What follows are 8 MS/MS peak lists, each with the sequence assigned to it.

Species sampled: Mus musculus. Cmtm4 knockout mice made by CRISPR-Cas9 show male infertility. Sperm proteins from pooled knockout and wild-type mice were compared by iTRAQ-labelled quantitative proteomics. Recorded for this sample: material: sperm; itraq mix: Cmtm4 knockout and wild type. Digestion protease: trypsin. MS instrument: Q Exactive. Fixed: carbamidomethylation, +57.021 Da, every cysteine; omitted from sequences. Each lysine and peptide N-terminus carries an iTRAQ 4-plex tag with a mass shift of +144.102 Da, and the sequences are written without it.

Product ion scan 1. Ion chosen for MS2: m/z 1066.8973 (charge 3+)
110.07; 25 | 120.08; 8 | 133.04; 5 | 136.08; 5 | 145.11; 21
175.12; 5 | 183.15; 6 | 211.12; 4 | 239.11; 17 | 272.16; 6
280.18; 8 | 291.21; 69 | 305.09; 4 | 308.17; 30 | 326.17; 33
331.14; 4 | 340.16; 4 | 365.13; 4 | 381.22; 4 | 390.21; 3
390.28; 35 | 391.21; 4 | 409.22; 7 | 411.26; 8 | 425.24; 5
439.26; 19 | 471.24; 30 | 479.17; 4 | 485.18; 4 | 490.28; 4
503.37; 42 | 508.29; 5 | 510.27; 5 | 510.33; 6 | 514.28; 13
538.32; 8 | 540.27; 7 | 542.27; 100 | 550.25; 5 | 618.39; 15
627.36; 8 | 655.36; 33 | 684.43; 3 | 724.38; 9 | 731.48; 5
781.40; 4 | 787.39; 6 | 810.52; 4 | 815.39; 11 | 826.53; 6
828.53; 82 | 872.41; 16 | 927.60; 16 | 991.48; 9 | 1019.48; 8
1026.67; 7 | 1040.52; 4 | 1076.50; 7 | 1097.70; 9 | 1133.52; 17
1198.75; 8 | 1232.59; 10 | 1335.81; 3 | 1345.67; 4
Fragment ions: y1 +K = 291.21, y2 +V = 390.28, y3 +L = 503.37, y4 +D = 618.39, y5 +L = 731.48, y6 +P = 828.53, y7 +V = 927.60, y8 +V = 1026.67, y9 +A = 1097.70, y10 +T = 1198.75, y11 +H = 1335.81, b1 +Y = 308.17, b2 +Y = 471.24, b3 +A = 542.27, b4 +L = 655.36, b5 +C = 815.39, b6 +G = 872.41, b7 +F = 1019.48, b8 +G = 1076.50, b9 +G = 1133.52, b10 +V = 1232.59, b11 +L = 1345.67, y6-H2O = 810.52, a1 = 280.18, a3 = 514.28, a4 = 627.36, a5 = 787.39, a7 = 991.48, int(TH-CO) = 211.12, int(TH) = 239.11, int(GLT) = 272.16, int(SCG) = 305.09, int(PLD) = 326.17, int(LCG) = 331.14, int(THT) = 340.16, int(CGF) = 365.13, int(GLTH) = 409.22, int(VPLD) = 425.24, int(PLDL) = 439.26, int(PLDLV) = 538.32, immonium H = 110.07, immonium F = 120.08, immonium C(cam) = 133.04, immonium Y = 136.08, intact tag = 145.11
Top hit: YYALCGFGGVLSCGLTHTAVVPLDLVK
Assignment confidence: 99%

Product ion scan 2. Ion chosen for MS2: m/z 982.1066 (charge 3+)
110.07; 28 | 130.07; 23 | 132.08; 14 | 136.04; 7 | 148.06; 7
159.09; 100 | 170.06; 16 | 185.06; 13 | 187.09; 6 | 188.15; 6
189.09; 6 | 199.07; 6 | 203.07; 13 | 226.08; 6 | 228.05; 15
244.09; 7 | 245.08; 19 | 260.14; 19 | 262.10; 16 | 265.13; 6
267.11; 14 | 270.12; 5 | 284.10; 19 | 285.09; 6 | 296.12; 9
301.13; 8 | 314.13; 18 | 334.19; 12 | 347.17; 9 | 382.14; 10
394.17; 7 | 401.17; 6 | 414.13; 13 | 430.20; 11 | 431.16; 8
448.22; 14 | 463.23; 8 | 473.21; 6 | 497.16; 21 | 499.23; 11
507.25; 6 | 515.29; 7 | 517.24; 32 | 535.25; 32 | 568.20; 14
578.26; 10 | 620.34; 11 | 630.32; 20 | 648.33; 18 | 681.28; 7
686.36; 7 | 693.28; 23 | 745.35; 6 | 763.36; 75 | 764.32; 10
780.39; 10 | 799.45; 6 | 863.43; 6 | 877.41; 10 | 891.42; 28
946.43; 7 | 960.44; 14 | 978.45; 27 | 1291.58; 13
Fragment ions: y1 +E = 148.06, y2 +N = 262.10, b1 +D = 260.14, b2 +S = 347.17, b3 +T = 448.22, b4 +S = 535.25, b5 +L = 648.33, b6 +D = 763.36, b7 +Q = 891.42, b8 +S = 978.45, b11 +PTD = 1291.58, y2-H2O = 244.09, y2-NH3 = 245.08, y3-NH3 = 431.16, b3-H2O = 430.20, b4-H2O = 517.24, b5-H2O = 630.32, b6-H2O = 745.35, b8-H2O = 960.44, a4 = 507.25, a5 = 620.34, a7 = 863.43, int(ST) = 189.09, int(HE) = 267.11, int(PTD-H2O) = 296.12, int(WN) = 301.13, int(PTD) = 314.13, int(PVH) = 334.19, int(HED) = 382.14, int(SPTD) = 401.17, int(PVHE) = 463.23, int(HEDD) = 497.16, int(PVHED) = 578.26, int(PVHEDD) = 693.28, immonium H = 110.07, immonium W = 159.09
Top hit: DSTSLDQSPTDIPVHEDDALSEWNE
Assignment confidence: 90%

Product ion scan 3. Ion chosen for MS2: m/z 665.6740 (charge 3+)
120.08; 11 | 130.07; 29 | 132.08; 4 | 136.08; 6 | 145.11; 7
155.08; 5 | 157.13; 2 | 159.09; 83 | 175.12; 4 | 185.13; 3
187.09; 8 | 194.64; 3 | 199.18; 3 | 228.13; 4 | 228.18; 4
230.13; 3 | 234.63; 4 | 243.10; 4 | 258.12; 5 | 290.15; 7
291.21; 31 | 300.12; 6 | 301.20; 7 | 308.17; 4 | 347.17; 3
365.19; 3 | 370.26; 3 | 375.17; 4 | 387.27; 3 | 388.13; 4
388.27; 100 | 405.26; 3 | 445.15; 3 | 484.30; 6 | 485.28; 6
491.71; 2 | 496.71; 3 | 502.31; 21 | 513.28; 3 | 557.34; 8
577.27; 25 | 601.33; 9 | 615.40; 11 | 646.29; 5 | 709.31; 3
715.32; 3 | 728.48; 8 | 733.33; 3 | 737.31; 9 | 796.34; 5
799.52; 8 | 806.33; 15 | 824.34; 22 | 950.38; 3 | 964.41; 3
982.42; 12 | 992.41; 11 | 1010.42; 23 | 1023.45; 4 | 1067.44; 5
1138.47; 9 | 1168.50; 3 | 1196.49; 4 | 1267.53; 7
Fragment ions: y1 +K = 291.21, y2 +P = 388.27, y2^2+ = 194.64, y3 +N = 502.31, y4 +L = 615.40, y5 +L = 728.48, y6 +A = 799.52, b1 +Y = 308.17, b2 +G = 365.19, b4 +PD = 577.27, b5 +C = 737.31, b6 +S = 824.34, b7 +W = 1010.42, b8 +W = 1196.49, b9 +A = 1267.53, y2-H2O = 370.26, y3-H2O = 484.30, y3-NH3 = 485.28, b6-H2O = 806.33, b7-H2O = 992.41, a5 = 709.31, a6 = 796.34, a7 = 982.42, a8 = 1168.50, int(GP) = 155.08, int(AL-CO) = 157.13, int(AL) = 185.13, int(LN) = 228.13, int(WA-CO) = 230.13, int(WA) = 258.12, immonium Y = 136.08, immonium W = 159.09, intact tag = 145.11
Top hit: YGPDCSWWALLNPK
Assignment confidence: 99%

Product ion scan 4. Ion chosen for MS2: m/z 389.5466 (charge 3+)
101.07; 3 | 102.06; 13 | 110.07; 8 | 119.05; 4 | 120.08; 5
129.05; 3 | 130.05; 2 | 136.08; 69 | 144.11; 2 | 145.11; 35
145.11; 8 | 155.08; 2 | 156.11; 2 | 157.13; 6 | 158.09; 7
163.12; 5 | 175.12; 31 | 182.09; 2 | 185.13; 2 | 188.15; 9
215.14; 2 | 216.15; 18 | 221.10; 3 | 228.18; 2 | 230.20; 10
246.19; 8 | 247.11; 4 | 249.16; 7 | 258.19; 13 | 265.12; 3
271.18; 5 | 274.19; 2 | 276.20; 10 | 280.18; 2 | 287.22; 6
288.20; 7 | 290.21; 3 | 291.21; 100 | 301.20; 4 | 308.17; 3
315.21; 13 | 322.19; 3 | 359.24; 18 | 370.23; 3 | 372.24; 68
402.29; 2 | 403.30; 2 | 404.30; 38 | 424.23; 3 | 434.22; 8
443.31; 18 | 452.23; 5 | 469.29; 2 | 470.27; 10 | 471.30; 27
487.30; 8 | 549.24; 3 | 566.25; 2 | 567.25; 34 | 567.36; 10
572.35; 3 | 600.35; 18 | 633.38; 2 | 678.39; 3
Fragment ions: y1 +R = 175.12, y2 +I = 288.20, y3 +A = 359.24, y4 +Q = 487.30, b1 +Y = 308.17, b3 +GS = 452.23, b4 +D = 567.25, y1-NH3 = 158.09, y2-NH3 = 271.18, y4-H2O = 469.29, y4-NH3 = 470.27, b3-H2O = 434.22, b4-H2O = 549.24, a1 = 280.18, a3 = 424.23, immonium Q = 101.07, immonium Y = 136.08, intact tag = 145.11
Top hit: YGSDLQAIR
Assignment confidence: 99%

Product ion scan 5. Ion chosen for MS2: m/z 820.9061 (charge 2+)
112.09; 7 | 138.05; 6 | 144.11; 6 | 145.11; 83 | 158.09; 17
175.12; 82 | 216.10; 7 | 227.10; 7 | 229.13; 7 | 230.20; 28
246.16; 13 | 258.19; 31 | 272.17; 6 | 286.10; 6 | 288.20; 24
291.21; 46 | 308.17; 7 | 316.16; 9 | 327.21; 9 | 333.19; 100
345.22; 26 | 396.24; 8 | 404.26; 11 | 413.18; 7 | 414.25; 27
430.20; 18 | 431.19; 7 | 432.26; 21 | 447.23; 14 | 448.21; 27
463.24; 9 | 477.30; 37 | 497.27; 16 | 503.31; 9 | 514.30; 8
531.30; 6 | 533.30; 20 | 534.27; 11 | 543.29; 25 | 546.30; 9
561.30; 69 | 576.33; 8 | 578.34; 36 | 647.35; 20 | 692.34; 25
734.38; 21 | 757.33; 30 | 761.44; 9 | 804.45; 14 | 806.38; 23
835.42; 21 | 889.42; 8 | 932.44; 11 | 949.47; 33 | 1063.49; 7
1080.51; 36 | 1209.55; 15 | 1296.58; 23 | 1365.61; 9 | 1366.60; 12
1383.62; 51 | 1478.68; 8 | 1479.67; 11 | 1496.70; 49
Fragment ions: y1 +R = 175.12, y2 +A = 246.16, y3 +S = 333.19, y4 +N = 447.23, y5 +V = 546.30, y6 +T = 647.35, y7 +S = 734.38, y8 +T = 835.42, y9 +N = 949.47, y10 +M = 1080.51, y11 +E = 1209.55, y12 +S = 1296.58, y13 +S = 1383.62, b1 +L = 258.19, b2 +S = 345.22, b3 +S = 432.26, b4 +E = 561.30, b5 +M = 692.34, b6 +N = 806.38, y1-NH3 = 158.09, y2-NH3 = 229.13, y3-NH3 = 316.16, y4-NH3 = 430.20, y9-NH3 = 932.44, y10-NH3 = 1063.49, y13-H2O = 1365.61, b2-H2O = 327.21, b3-H2O = 414.25, b4-H2O = 543.29, b7-H2O = 889.42, a1 = 230.20, a3 = 404.26, a4 = 533.30, int(NT) = 216.10, immonium R-NH3 = 112.09, intact tag = 145.11, y13-H2O isotope = 1366.60
Top hit: LSSEMNTSTVNSAR
Assignment confidence: 99%

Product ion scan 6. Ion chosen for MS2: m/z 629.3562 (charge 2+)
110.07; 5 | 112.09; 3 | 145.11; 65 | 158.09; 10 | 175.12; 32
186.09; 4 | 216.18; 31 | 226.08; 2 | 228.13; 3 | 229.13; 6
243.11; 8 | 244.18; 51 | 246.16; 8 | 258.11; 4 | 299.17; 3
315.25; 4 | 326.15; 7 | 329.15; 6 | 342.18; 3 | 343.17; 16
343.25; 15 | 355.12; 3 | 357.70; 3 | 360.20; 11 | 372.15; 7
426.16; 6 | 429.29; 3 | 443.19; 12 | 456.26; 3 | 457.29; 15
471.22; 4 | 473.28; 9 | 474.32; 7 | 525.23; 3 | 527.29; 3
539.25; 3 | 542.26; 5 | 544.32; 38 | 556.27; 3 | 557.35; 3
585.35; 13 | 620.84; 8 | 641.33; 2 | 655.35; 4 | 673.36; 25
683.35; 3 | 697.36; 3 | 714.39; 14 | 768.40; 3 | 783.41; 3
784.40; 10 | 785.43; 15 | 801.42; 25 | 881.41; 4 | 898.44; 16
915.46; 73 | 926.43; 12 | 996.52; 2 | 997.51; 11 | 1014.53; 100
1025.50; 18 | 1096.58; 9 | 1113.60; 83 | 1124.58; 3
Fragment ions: y1 +R = 175.12, y2 +A = 246.16, y3 +N = 360.20, y4 +I = 473.28, y5 +A = 544.32, y6 +E = 673.36, y7 +Q = 801.42, y8 +N = 915.46, y9 +V = 1014.53, b1 +V = 244.18, b2 +V = 343.25, b3 +N = 457.29, b4 +Q = 585.35, b5 +E = 714.39, b6 +A = 785.43, y1-NH3 = 158.09, y2-NH3 = 229.13, y3-NH3 = 343.17, y4-NH3 = 456.26, y5-NH3 = 527.29, y6-H2O = 655.35, y7-H2O = 783.41, y7-NH3 = 784.40, y8-NH3 = 898.44, y9-H2O = 996.52, y9-NH3 = 997.51, b5-NH3 = 697.36, b6-NH3 = 768.40, a1 = 216.18, a2 = 315.25, a3 = 429.29, a4 = 557.35, precursor-NH3^2+ = 620.84, int(NA) = 186.09, int(IN) = 228.13, int(NQ) = 243.11, int(QE) = 258.11, int(AIN) = 299.17, int(QEA) = 329.15, int(VNQ) = 342.18, int(NQE) = 372.15, int(NQEA) = 443.19, int(VNQE) = 471.22, immonium R-NH3 = 112.09, intact tag = 145.11
Top hit: VVNQEAINAR
Assignment confidence: 99%

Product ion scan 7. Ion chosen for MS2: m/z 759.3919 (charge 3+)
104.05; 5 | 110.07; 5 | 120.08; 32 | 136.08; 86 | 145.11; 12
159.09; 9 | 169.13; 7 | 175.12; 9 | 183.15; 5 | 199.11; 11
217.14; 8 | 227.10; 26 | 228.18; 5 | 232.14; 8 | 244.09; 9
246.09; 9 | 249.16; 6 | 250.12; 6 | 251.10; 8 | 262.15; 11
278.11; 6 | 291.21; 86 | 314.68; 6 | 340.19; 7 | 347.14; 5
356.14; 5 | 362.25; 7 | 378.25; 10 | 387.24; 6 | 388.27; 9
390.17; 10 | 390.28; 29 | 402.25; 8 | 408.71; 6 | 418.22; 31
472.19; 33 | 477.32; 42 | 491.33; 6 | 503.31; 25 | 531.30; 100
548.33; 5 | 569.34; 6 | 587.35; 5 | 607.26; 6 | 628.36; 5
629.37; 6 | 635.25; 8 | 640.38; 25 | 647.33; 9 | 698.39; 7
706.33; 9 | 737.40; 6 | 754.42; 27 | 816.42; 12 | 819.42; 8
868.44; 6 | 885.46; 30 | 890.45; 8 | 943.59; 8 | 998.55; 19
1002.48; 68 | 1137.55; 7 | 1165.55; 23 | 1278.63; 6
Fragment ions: y1 +K = 291.21, y2 +V = 390.28, y3 +S = 477.32, y4 +Y = 640.38, y5 +N = 754.42, y6 +M = 885.46, y7 +I = 998.55, b1 +S = 232.14, b2 +W = 418.22, b3 +L = 531.30, b4 +P = 628.36, b6 +MG = 816.42, b8 +AD = 1002.48, b9 +Y = 1165.55, b10 +I = 1278.63, y5-NH3 = 737.40, y6-NH3 = 868.44, a3 = 503.31, a9 = 1137.55, int(GAD) = 244.09, int(MN) = 246.09, int(NY-CO) = 250.12, int(YS) = 251.10, int(NY) = 278.11, int(PMGAD) = 472.19, int(PMGADY) = 635.25, immonium M = 104.05, immonium Y = 136.08, immonium W = 159.09, intact tag = 145.11
Top hit: SWLPMGADYIIMNYSVK
Assignment confidence: 99%

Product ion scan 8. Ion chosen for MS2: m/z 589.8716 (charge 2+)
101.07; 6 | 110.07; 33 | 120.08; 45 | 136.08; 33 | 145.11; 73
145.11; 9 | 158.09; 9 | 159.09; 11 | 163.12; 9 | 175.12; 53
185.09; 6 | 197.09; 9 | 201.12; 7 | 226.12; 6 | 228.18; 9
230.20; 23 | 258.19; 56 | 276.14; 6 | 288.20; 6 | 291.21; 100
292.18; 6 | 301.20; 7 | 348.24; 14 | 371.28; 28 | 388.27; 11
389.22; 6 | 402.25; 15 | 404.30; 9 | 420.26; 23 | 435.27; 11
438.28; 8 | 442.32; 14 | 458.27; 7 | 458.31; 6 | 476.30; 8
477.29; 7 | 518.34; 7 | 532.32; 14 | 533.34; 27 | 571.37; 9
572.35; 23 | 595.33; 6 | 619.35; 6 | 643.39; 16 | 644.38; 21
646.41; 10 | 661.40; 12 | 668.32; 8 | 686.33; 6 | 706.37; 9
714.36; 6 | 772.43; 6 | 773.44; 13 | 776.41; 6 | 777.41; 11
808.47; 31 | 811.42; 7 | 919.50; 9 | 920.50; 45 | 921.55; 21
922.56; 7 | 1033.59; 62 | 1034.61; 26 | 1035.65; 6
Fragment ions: y1 +K = 291.21, y2 +E = 420.26, y3 +L = 533.34, y4 +Q = 661.40, y5 +F = 808.47, y6 +I = 921.55, b1 +I = 258.19, b2 +I = 371.28, b3 +F = 518.34, b4 +Q = 646.41, y2-H2O = 402.25, y4-H2O = 643.39, y4-NH3 = 644.38, a1 = 230.20, int(IFQ) = 389.22, immonium Q = 101.07, immonium F = 120.08, intact tag = 145.11
Top hit: IIFQLEK
Assignment confidence: 98%